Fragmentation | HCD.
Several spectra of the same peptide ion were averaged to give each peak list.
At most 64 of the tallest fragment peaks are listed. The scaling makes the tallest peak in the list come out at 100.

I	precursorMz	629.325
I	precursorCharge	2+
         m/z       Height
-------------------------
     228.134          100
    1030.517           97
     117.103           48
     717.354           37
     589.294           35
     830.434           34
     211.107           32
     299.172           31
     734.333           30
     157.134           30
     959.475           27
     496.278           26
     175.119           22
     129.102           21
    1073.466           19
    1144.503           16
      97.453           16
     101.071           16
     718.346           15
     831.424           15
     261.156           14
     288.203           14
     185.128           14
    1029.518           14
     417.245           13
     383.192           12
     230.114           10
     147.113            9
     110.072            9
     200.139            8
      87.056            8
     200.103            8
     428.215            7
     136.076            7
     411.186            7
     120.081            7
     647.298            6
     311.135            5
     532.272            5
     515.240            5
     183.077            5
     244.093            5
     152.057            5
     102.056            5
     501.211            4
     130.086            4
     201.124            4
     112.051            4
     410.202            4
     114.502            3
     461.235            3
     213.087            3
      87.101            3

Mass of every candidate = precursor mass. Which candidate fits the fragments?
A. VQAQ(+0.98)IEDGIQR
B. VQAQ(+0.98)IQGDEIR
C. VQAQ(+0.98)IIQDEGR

VQAQ(+0.98)IQGDEIR, option B.

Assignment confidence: very strong, 99%
Annotated peaks:
y1+ 175.12
y2+ 288.20
y3+ 417.25
y4+ 532.27
y5+ 589.29
y6+ 717.35
y7+ 830.43
y8+ 959.48
y9+ 1030.52
b2+ 228.13
b3+ 299.17
b4+ 428.22
b2-NH3+ 211.11
b4-H2O+ 410.20
b4-NH3+ 411.19
a2+ 200.14
internal QA 200.10
immonium Q 101.07
immonium E 102.06
y6+ 13C 718.35
y7+ 13C 831.42